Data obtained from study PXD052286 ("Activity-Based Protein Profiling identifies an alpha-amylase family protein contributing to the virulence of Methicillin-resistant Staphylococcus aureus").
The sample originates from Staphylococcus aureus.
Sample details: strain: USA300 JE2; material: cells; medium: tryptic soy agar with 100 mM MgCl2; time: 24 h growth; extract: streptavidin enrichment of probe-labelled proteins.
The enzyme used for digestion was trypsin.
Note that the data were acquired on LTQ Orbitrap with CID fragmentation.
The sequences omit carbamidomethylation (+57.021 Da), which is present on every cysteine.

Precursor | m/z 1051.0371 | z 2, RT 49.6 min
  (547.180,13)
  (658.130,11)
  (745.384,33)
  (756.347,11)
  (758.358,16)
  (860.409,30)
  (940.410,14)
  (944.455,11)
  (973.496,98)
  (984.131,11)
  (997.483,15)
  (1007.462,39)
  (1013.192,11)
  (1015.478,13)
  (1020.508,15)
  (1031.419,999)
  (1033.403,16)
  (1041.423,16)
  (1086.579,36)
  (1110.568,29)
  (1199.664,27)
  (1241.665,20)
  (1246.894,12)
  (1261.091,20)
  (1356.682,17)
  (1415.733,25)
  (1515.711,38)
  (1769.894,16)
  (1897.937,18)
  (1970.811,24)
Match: TIEDNLSELILDGNQIEGK (highly likely, 90%)
Modified residues: none
Molecular formula: C89H149N23O35
Calculated mass: 2100.0586 Da
Mass error: +0.5 ppm
Share of listed intensity explained: 22%
Bond coverage: 7 of 18
Protein: ATP-dependent Clp protease ATP-binding subunit ClpC (clpC, Q99W78)
Location: 772-790
Taxon: Staphylococcus aureus
Peak labels: 745.384 is y7, 756.347 is b7-NH3, 860.409 is y8, 973.496 is y9, 997.483 is b9-H2O, 1086.579 is y10, 1110.568 is b10-H2O, 1199.664 is y11, 1241.665 is b11, 1356.682 is b12, 1415.733 is y13, 1897.937 is b17